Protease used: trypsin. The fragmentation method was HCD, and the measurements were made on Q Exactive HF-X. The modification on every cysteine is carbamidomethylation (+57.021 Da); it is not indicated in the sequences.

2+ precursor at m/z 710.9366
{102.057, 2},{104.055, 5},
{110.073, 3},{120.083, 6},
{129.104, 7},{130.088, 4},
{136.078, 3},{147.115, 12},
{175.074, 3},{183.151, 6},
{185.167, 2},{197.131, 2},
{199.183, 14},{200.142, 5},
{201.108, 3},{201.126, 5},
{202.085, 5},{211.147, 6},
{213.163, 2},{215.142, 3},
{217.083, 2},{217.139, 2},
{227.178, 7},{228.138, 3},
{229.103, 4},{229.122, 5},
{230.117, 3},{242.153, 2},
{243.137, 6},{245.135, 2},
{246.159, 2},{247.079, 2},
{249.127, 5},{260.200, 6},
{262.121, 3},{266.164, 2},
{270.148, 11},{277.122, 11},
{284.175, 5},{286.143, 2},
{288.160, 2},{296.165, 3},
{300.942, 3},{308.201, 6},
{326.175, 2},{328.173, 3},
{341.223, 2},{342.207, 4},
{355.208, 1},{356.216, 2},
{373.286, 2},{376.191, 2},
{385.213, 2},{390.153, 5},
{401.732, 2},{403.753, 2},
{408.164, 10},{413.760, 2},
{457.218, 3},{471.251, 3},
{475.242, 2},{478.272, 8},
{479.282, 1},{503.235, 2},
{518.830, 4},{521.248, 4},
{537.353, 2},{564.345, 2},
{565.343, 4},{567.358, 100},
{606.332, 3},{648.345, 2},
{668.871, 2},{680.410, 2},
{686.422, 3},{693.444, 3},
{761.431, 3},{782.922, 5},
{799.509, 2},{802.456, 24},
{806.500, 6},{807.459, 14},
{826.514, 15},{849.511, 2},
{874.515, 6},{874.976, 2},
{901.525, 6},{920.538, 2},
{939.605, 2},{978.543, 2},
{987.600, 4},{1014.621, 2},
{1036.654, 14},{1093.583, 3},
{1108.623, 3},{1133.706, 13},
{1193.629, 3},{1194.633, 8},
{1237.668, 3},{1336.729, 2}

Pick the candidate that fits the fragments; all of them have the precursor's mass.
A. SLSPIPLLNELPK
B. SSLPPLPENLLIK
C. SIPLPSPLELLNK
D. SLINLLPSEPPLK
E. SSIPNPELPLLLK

Select B (SSLPPLPENLLIK). For the b and y ions, the match counts are 10 for A, 13 for B, 4 for C, 3 for D and 10 for E.

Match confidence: 0.99
Annotated peaks: E immonium (102.06) | y1-18 (129.10) | y1-17 (130.09) | y1 (147.12) | b2 (175.07) | y2 (260.20) | b3-18 (270.15) | b3 (288.16) | int LPP (308.20) | int NLL (341.22) | y3 (373.29) | b4 (385.21) | y7^2 (413.76) | y9^2 (518.83) | y10^2 (567.36) | int PPLPEN (648.35) | int PENLLI (680.41) | y7 (826.51) | y8 (939.61) | y9 (1036.65) | y10 (1133.71)